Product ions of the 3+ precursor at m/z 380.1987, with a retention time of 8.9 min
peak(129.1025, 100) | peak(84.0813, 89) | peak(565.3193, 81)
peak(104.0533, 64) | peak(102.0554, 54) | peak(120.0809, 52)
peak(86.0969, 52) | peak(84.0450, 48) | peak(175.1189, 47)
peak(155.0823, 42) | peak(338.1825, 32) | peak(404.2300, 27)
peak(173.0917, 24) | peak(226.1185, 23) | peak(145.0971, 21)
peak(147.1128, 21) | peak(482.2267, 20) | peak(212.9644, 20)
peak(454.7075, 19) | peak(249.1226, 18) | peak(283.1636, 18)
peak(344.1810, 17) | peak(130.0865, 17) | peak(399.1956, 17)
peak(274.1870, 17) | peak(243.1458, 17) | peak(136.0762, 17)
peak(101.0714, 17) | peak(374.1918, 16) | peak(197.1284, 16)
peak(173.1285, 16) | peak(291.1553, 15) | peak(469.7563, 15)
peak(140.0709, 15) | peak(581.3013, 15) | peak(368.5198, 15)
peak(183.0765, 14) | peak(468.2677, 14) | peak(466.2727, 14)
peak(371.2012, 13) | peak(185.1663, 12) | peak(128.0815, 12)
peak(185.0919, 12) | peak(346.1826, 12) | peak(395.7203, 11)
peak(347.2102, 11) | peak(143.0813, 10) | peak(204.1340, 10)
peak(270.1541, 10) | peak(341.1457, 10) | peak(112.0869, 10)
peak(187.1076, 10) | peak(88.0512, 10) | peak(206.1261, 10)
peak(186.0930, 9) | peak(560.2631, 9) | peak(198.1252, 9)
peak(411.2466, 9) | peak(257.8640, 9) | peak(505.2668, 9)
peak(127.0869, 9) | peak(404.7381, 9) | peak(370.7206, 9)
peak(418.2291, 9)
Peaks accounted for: 175.1189 [y1 +R], 274.1870 [y2 +V], 411.2466 [y3 +H], 206.1261 [y3 2+], 468.2677 [y4 +G], 565.3193 [y5 +P], 283.1636 [y5 2+], 347.2102 [y6 2+ +K], 404.2300 [y7 2+ +N], 469.7563 [y8 2+ +M], 505.2668 [y9 2+ +A], 395.7203 [y7-NH3 2+], 183.0765 [b2-H2O], 102.0554 [a1], 173.0917 [a2], 374.1918 [parent-H2O 3+], 84.0450 [immonium E-H2O], 84.0813 [immonium K-NH3], 104.0533 [immonium M], 112.0869 [immonium R-NH3]
Plausible peptides:
* EAMNKPGHVR 99%
PTMs: none | Mass error: +2.6 ppm | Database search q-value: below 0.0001 | Protein match: Dihydrofolate reductase (DHFR, P00376) | Position in protein: 124-133 | Observed mass: 1137.574 Da | Stretches of unproven order: none

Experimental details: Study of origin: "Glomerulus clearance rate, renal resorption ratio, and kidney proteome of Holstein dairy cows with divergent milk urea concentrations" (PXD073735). The sample under study is from Bos taurus. Experimental condition: strain: German Holstein; material: kidney cortex and medulla; medium: total mixed ration, 15% crude protein. Proteolysis: trypsin. MS used: Q Exactive HF.